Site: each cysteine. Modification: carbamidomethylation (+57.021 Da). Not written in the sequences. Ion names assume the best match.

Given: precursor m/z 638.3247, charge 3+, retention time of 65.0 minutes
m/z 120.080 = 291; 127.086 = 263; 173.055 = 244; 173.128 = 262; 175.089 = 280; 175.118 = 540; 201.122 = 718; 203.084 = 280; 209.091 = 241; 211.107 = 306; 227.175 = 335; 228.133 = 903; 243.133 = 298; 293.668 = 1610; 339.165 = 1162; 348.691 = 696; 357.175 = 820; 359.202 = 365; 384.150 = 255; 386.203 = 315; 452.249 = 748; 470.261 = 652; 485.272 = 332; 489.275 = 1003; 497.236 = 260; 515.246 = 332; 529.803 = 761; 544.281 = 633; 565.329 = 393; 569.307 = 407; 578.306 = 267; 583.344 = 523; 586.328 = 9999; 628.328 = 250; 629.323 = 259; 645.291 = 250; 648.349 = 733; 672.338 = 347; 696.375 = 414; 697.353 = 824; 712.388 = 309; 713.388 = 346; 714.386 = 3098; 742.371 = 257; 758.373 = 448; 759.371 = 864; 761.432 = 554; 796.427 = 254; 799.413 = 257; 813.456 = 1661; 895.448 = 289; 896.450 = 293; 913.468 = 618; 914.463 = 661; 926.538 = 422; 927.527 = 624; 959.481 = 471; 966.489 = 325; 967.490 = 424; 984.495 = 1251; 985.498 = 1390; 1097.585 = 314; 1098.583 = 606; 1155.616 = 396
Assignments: y1 +R at 175.118, y3 +PS at 359.202, y5 +GQ at 544.281, y6 +Q at 672.338, y7 +S at 759.371, y9 +SL at 959.481, y11 +PV at 1155.616, y11²⁺ at 578.306, y15²⁺ at 799.413, b2 +AM at 203.084, b6 at 645.291, b7 +L at 758.373, y11-H2O²⁺ at 569.307, a2 at 175.089
Assignment: AMLEEALPVSLSQGQPSR
Probability: 0.90
Also possible: none found
Modifications: none
Elemental formula: C81H137N23O28S
Calculated mass: 1911.9724 Da
Bond coverage: 10 of 17
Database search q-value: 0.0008
Organism: Homo sapiens
Stretches of unproven order: A1-M2, E4-A6, P8-V9, S10-L11, G14-Q15, P16-S17
Likely also present: EVQLVETGGGLIQPGGSLR, charge 3, m/z 637.35; its peaks: b3 at 357.175, b4 at 470.261, y5 at 489.275, y6 at 586.328, y7 at 714.386

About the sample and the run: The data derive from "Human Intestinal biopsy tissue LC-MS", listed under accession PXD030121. The specimen is from Homo sapiens. Digest: trypsin. Tandem mass spectra were obtained on Orbitrap Exploris 480 by means of HCD fragmentation.